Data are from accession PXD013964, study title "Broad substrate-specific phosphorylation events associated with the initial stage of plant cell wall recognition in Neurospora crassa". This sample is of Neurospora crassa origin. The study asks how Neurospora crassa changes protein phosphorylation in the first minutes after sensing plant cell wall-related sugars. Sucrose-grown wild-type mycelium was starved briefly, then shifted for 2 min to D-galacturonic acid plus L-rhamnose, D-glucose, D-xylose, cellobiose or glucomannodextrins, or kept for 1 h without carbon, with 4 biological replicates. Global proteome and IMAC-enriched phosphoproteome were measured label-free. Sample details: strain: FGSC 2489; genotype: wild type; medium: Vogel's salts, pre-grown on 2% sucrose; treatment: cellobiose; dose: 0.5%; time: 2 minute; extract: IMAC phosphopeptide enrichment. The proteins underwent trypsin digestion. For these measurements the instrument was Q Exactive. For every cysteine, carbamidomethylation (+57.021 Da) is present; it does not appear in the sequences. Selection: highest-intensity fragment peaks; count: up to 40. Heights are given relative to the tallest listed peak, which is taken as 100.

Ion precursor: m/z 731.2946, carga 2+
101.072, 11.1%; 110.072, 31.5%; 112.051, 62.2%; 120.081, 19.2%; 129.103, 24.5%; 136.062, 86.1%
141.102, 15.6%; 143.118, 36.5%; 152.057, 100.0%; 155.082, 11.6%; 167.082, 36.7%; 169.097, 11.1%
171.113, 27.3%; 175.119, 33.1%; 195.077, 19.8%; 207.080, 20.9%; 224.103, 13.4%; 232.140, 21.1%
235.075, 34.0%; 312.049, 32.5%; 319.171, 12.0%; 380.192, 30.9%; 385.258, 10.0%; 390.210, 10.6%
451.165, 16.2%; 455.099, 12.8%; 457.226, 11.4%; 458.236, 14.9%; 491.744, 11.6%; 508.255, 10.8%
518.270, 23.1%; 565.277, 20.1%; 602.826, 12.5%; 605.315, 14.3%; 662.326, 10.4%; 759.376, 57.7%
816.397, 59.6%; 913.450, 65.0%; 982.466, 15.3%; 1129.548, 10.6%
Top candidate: M[Oxidation]SFS[Phospho]PGPGSGAASGR
Estimated confidence: almost certain, 99%
Mods: oxidation on M1 and phosphorylation on S4
Formula: C56H89N18O24PS
Precursor mass error: -0.6 ppm
Share of listed intensity explained: 46%
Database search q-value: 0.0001
Species: Neurospora crassa
Neutral mass: 1460.575 Da
Fragment assignments:
120.08,F immonium
155.08,int PG
175.12,y1
207.08,a2
232.14,y2
235.08,b2
319.17,y3
380.19,y9 2+
390.21,y4
451.17,b4-H3PO4
457.23,y11 2+
491.74,y12-H3PO4 2+
518.27,y6
565.28,y13-H3PO4 2+
662.33,y8
759.38,y9
816.40,y10
913.45,y11
982.47,y12-H3PO4
1129.55,y13-H3PO4